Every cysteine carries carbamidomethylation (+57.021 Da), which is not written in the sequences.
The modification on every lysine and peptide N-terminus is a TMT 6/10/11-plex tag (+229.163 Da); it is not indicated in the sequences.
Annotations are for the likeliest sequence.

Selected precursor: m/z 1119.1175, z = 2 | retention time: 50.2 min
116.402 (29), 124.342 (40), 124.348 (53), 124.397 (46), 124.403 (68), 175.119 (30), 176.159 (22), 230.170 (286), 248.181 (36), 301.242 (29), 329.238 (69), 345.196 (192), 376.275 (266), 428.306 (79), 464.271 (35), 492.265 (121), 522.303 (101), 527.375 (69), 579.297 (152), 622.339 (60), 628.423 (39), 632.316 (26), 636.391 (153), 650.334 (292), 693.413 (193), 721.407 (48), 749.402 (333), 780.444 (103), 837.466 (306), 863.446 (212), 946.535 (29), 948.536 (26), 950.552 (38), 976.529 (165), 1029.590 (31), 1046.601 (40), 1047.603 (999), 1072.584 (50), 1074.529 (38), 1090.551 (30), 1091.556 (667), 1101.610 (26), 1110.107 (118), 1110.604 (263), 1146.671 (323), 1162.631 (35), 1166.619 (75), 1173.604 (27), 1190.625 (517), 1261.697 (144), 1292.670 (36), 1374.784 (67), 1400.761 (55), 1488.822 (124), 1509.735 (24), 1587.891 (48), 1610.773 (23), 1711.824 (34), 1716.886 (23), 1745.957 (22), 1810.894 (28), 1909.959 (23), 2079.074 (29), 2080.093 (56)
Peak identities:
intact tag: 230.170
b1: 345.196
y1: 376.275
a2: 464.271
b2: 492.265
b3: 579.297
a4: 622.339
y3: 636.391
b4: 650.334
y4: 693.413
a5: 721.407
b5: 749.402
y5: 780.444
y6: 837.466
b6: 863.446
a7: 948.536
y7: 950.552
b7: 976.529
y8-H2O: 1029.590
y8: 1047.603
b8-NH3: 1074.529
b8: 1091.556
precursor-H2O 2+: 1110.107
precursor-NH3 2+: 1110.604
y9: 1146.671
a9: 1162.631
b9-NH3: 1173.604
b9: 1190.625
y10: 1261.697
y11: 1374.784
b11: 1400.761
y12: 1488.822
y13: 1587.891
y15: 1745.957
Interpretation: DFSAVNLDVPIGSGPYK - secure
Theoretical neutral mass: 2236.2145 Da
Mass error: +2.6 ppm
Matched intensity: 84%

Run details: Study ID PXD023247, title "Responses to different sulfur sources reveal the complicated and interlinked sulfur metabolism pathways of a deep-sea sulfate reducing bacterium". The sample was prepared from Oceanidesulfovibrio marinus. Recorded for this sample: run type: fraction series; strain: CS1; material: cells. The protease here was trypsin. Fragmentation was carried out by HCD, with Q Exactive Plus as the instrument.